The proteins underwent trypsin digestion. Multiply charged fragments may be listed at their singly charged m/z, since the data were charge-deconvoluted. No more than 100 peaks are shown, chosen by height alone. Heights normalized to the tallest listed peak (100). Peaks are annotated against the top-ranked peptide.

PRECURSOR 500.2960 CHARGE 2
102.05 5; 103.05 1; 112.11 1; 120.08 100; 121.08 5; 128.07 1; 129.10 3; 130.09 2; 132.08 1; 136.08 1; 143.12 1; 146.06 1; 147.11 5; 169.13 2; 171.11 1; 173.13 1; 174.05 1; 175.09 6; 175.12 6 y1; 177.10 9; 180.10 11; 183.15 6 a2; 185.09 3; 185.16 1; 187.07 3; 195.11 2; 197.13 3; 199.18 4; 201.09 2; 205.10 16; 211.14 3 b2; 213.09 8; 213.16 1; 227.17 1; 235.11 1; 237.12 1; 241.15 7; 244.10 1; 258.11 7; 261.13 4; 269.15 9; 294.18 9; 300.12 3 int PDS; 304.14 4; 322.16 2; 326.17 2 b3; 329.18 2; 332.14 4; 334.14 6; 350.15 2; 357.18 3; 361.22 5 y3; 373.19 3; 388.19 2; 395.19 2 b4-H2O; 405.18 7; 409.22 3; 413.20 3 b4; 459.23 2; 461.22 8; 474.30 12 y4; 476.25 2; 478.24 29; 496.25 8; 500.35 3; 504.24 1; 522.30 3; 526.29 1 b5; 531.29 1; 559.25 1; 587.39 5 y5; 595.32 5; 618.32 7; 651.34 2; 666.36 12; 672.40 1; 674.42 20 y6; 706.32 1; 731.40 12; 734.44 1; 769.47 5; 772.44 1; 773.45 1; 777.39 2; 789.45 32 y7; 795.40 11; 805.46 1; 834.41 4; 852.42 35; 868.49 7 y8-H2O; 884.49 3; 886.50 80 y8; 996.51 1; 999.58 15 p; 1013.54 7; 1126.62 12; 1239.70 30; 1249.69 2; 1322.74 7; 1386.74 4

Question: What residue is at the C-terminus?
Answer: Arginine (R)

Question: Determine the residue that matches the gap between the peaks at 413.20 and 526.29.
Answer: The two peaks differ by 113.09; this matches leucine or isoleucine (L/I), residue mass 113.08.

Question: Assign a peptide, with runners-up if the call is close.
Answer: LPDSLLSVR
ID confidence: 0.99